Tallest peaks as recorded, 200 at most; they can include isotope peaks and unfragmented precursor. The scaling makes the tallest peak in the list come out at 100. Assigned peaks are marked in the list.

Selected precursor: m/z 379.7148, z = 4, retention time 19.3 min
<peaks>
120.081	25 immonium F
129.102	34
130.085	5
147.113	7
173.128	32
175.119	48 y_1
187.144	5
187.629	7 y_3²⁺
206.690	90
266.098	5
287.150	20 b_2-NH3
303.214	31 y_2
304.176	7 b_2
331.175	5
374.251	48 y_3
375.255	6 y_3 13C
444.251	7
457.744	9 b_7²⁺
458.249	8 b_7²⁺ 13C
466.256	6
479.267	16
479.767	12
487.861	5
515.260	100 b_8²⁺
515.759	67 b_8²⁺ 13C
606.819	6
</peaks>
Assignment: FRPLRDEDIAKR
Conf.: 99%
Mods: none
Formula: C66H110N22O19
Calculated monoisotopic mass: 1514.8318 Da
Matched intensity: 61%
Backbone bonds with an ion: 6 of 11
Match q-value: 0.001
Observed mass: 1514.830 Da

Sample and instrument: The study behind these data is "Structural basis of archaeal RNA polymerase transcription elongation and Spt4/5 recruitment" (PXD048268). The sample analysed here came from Pyrococcus furiosus. Recorded for this sample: material: His-tag affinity eluate from cell lysate; genotype: His-tagged rpoD (RNA polymerase subunit D); treatment: pulldown bait: His-tagged RNA polymerase; time: 12 hours growth; medium: half-strength SME with yeast extract, peptone, pyruvate; setting: 95 °C, anaerobic. Proteins were cut into peptides with trypsin. Mass spectrometer: Q Exactive HF.